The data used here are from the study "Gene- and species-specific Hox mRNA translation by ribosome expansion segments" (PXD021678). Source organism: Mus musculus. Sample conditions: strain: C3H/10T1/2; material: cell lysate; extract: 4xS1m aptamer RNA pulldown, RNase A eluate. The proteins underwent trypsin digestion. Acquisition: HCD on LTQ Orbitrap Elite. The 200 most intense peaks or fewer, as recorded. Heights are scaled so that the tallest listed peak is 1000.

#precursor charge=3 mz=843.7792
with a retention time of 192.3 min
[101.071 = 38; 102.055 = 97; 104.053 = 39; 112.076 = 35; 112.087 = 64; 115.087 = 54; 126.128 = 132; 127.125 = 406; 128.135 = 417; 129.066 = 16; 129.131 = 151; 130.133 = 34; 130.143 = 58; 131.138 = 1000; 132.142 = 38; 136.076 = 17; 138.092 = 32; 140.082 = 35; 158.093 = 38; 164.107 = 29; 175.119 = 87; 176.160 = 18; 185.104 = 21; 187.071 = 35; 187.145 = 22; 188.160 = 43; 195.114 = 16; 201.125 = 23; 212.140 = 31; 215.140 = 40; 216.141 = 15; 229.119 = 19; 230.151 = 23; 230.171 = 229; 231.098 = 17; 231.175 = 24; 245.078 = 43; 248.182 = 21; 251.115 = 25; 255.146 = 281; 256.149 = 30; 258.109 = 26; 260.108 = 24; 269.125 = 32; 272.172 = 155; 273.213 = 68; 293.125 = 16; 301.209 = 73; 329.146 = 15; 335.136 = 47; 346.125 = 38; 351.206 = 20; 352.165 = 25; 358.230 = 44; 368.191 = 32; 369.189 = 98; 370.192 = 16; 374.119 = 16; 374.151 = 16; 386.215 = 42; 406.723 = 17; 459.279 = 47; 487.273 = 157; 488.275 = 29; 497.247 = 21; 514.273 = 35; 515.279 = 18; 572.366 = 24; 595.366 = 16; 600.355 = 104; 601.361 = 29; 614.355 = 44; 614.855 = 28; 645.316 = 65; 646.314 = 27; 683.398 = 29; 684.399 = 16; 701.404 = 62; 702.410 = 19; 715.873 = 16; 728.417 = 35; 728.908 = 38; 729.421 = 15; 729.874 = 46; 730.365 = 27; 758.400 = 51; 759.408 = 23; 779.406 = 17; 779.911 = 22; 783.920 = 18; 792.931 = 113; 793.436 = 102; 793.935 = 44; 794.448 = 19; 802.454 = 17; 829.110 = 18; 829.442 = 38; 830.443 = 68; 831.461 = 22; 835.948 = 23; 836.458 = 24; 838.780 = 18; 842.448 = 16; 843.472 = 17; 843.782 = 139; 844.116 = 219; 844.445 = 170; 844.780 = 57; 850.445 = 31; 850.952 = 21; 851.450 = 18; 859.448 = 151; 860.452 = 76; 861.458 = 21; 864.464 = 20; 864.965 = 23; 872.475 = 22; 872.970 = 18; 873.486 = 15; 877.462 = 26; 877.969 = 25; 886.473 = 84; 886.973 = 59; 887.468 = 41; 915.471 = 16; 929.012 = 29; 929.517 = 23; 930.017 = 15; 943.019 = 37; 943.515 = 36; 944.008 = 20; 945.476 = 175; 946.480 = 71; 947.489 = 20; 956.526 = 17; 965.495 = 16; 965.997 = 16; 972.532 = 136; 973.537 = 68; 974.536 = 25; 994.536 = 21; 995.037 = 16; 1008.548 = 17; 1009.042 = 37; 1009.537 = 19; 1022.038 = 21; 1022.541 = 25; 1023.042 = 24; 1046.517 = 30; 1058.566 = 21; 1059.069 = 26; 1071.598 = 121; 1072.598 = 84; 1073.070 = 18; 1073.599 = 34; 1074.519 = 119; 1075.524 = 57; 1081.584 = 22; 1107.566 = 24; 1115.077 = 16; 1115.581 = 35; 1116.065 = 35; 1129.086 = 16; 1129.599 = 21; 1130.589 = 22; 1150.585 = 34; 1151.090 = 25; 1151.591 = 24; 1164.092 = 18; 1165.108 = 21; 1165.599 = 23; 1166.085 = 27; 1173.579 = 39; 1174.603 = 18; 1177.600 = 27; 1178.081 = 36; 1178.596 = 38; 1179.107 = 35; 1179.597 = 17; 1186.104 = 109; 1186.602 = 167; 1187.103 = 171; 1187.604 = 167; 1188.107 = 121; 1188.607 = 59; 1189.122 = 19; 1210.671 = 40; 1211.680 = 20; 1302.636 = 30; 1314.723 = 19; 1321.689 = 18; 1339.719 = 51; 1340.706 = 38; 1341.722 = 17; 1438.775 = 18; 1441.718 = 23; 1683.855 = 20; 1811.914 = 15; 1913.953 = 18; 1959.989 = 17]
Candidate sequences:
#1 (+229.16)-AGELTEDEVERVITIMQNPR - secure
Mods: a TMT 6/10/11-plex tag on the N-terminus; Chemical formula: C104[13C]4H182N29[15N]O37S; Monoisotopic mass: 2528.3107 Da; Mass error: +2.0 ppm; Matched intensity: 74%; Cleavages seen: 19 of 19; Observed mass: 2528.316 Da; Order not shown by the fragments: none
Labelled peaks:
Q immonium 101.071
E immonium 102.055
M immonium 104.053
R-NH3 immonium 112.087
reporter 126.128
reporter 127.125
reporter 128.135
reporter 129.131
reporter 130.133
reporter 130.143
reporter 131.138
reporter+i 132.142
y1-NH3 158.093
y1 175.119
GE internal 187.071
LT-CO internal 187.145
EV-CO internal 201.125
LT internal 215.140
LT internal+i 216.141
EV internal 229.119
cleaved tag 230.171
TE internal 231.098
cleaved tag+i 231.175
ED internal 245.078
y2-NH3 255.146
y2-NH3+i 256.149
MQ internal 260.108
y2 272.172
a1 273.213
b1 301.209
TED internal 346.125
b2 358.230
y3-NH3 369.189
y3-NH3+i 370.192
EDE internal 374.119
MQN internal 374.151
y3 386.215
a3 459.279
b3 487.273
b3+i 488.275
y4-NH3 497.247
y4 514.273
y4+i 515.279
a4 572.366
b4 600.355
b4+i 601.361
y10^2 614.355
y10^2+i 614.855
y5 645.316
y5+i 646.314
b5-H2O 683.398
b5-H2O+i 684.399
b5 701.404
b5+i 702.410
y12^2 728.417
b11^2 729.874
y6 758.400
y6+i 759.408
b12^2 779.406
b12^2+i 779.911
y13-H2O^2 783.920
y13^2 792.931
y13^2+i 793.436
y13^2+2i 793.935
a6 802.454
b6 830.443
b13^2 835.948
p^3 843.782
p^3+i 844.116
p^3+2i 844.445
p^3+3i 844.780
y14^2 850.445
y14^2+i 850.952
y14^2+2i 851.450
y7 859.448
y7+i 860.452
y7+2i 861.458
b14-H2O^2 877.462
b14-H2O^2+i 877.969
b14^2 886.473
b14^2+i 886.973
b14^2+2i 887.468
b15^2 943.019
b15^2+i 943.515
b7 945.476
b7+i 946.480
b7+2i 947.489
y16^2 965.495
y16^2+i 965.997
y8 972.532
y8+i 973.537
y8+2i 974.536
y17^2 1022.038
y17^2+i 1022.541
y17^2+2i 1023.042
a8 1046.517
y9 1071.598
y9+i 1072.598
y9+2i 1073.599
b8 1074.519
b8+i 1075.524
y19^2 1115.077
y19^2+i 1115.581
b9 1173.579
y10-NH3 1210.671
y10-NH3+i 1211.680
b10 1302.636
y11-NH3 1339.719
y12-NH3 1438.775
b11-NH3 1441.718
y15-NH3 1811.914